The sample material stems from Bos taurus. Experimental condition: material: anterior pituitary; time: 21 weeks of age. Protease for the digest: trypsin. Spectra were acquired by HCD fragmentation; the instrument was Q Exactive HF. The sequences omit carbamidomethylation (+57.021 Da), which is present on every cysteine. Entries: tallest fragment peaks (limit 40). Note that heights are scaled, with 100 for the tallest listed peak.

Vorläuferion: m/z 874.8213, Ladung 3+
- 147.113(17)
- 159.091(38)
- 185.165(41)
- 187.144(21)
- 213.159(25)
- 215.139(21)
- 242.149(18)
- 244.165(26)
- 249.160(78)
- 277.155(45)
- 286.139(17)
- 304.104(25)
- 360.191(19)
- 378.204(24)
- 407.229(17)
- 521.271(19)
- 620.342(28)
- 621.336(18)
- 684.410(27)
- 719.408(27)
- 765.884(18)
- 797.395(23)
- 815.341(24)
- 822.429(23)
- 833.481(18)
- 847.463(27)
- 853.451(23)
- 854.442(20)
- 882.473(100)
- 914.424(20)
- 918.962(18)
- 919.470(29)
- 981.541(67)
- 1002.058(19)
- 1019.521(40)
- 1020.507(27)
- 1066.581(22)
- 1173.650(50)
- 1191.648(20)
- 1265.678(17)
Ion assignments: 147.113: y1; 249.160: a2; 277.155: b2; 286.139: DVA internal; 360.191: b3-H2O; 378.204: b3; 1002.058: y18++; 1066.581: y19++; 1173.650: y21++
Shortlist:
1) YLTLEDVAELVRPSPLTLHTVQK 0.60
Likely also present: LVEGILHAPDAGWGNLVYVVNYPK (3+, m/z 875.47): 213.159: b2; 244.165: y2; 407.229: y3; 521.271: y4; 620.342: y5; 719.408: y6; 833.481: b8; 882.473: y7; 981.541: y8; 1265.678: y11